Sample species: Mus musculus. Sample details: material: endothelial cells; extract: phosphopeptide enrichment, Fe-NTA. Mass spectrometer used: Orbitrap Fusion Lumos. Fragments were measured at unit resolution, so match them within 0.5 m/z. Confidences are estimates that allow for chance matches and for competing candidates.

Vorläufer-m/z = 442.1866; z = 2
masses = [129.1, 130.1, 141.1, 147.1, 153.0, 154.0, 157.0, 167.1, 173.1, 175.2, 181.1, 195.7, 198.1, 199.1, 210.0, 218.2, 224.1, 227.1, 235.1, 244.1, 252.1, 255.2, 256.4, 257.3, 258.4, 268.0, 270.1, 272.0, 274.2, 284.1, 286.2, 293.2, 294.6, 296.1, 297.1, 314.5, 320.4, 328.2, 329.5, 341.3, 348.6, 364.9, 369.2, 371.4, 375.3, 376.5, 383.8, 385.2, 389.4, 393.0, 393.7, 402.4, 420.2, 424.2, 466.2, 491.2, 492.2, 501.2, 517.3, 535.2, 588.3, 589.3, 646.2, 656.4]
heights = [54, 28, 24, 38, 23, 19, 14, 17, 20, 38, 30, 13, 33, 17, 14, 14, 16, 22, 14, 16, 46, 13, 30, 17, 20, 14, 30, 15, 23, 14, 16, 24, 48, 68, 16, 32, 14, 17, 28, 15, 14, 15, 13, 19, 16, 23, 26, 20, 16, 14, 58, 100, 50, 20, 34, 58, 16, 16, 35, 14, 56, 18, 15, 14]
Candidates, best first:
1. GGT[+79.9663]PAGSTR (99%)
Molecular formula: C31H55N12O16P | Calculated mass: 882.3597 Da | Error: -1.1 ppm | Matched intensity: 29% | Bond coverage: 4 of 8 | Source protein: Dihydropyrimidinase-related protein 3 (Dpysl3, Q62188) | Measured neutral mass: 882.359 Da | Stretches of unproven order: G1-T3, G6-T8
Matched peaks:
175.2 y1
420.2 y4
491.2 y5
588.3 y6
294.6 y6^2
296.1 b3
157.0 y1-H2O
198.1 b3-H3PO4
268.0 a3
393.7 precursor-H3PO4^2
492.2 y5 M+1
589.3 y6 M+1